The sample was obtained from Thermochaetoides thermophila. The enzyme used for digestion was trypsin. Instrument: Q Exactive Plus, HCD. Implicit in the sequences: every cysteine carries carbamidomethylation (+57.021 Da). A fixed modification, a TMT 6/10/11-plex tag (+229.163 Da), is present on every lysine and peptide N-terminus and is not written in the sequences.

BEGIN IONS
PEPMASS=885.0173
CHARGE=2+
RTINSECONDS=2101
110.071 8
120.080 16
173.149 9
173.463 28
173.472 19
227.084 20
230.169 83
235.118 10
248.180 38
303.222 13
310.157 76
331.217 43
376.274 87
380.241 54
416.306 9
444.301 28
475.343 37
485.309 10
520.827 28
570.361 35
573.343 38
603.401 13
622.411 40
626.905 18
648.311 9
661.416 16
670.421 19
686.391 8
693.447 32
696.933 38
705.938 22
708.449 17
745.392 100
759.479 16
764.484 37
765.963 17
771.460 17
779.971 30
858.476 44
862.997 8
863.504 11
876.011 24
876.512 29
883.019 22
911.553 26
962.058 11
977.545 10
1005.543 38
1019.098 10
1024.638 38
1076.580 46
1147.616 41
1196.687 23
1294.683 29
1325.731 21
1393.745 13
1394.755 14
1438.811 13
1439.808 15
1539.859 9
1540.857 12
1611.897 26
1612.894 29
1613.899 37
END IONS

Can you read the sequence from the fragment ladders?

Precursor at m/z 885.0173 and 2+, hence neutral mass 1768.020 Da.

y ions in order from the C-terminus, measured from water plus a proton (19.018):
y1 376.274: +357.256 = K(+229.16)
y2 475.343: +99.069 = V
y3 622.411: +147.068 = F
y4 693.447: +71.036 = A
y5 764.484: +71.037 = A
y6 911.553: +147.069 = F
y7 1024.638: +113.085 = L/I
y9 1196.687: +172.049 = possibly D + G (order not shown)
y10 1325.731: +129.044 = E
y11 1438.811: +113.080 = L/I
From the last y ion to the whole peptide (MH+): 330.22 = T with the terminal +229.16

For the b series, read from the N-terminus and start from a proton (1.007):
b1 331.217: +330.210 = T with the terminal +229.16
b2 444.301: +113.084 = L/I
b3 573.343: +129.042 = E
b5 745.392: +172.049 = possibly D + G (order not shown)
b6 858.476: +113.084 = L/I
b7 1005.543: +147.067 = F
b8 1076.580: +71.037 = A
b9 1147.616: +71.036 = A
b10 1294.683: +147.067 = F
b11 1393.745: +99.062 = V
Between the last b ion and the whole peptide (MH+ - H2O): 357.27 = K(+229.16)

Reading, N- to C-terminus: TLE[172.049]LFAAFVK (unresolved stretches are given as masses). L = Leu or Ile.

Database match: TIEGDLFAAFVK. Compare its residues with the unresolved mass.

- GD: calculated 172.048, observed 172.049
The peptide's calculated mass is 1768.018 Da.

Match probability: 0.99
Matched peaks: b5 (745.39), y1 (376.27), tag ion (230.17), b8 (1076.58), b6 (858.48), b1 (331.22), b9 (1147.62), y3 (622.41), b7 (1005.54), b3 (573.34), y7 (1024.64), y5 (764.48), y2 (475.34), y4 (693.45), b10 (1294.68), p-18^2 isotope (876.51), b2 (444.30), y6 (911.55), p-18^2 (876.01), y9 (1196.69), y10 (1325.73), immonium F (120.08), y11 isotope (1439.81), b11 isotope (1394.76), b11 (1393.75), a1 (303.22), y11 (1438.81), a7 (977.55), a2 (416.31)